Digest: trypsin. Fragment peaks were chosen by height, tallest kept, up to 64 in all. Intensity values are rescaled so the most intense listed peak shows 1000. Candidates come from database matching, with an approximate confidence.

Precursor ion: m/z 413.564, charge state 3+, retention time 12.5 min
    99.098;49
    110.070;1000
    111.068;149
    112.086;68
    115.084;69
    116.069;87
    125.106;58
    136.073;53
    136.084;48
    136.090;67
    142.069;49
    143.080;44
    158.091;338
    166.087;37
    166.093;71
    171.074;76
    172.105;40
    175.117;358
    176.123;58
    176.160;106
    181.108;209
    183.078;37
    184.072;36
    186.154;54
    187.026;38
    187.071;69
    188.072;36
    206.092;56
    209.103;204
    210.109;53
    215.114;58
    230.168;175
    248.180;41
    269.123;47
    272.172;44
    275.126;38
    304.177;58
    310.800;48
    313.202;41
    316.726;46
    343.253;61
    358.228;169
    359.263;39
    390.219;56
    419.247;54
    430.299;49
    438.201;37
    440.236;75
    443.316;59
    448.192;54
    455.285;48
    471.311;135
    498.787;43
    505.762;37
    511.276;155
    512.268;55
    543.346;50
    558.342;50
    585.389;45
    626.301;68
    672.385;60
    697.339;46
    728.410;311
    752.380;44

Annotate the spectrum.
mz,ion
175.117,y1 +R
440.236,y4 +HAG
511.276,y5 +A
626.301,y6 +D
697.339,y7 +A
358.228,b1 +(tmt)-Q
471.311,b2 +L
728.410,b5 +AAD
158.091,y1-NH3
215.114,y2-NH3
443.316,a2
143.080,int(AA)
181.108,int(AH-CO)
187.071,int(AD)
209.103,int(AH)
110.070,imm H
112.086,imm R-NH3
230.168,cleaved tag
176.123,y1 iso1

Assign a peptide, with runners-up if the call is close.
{"(tmt)-QLAADAHAGR": "very strong"}

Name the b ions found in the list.
b1, b2 and b5.

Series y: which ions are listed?
y1, y4, y5, y6 and y7.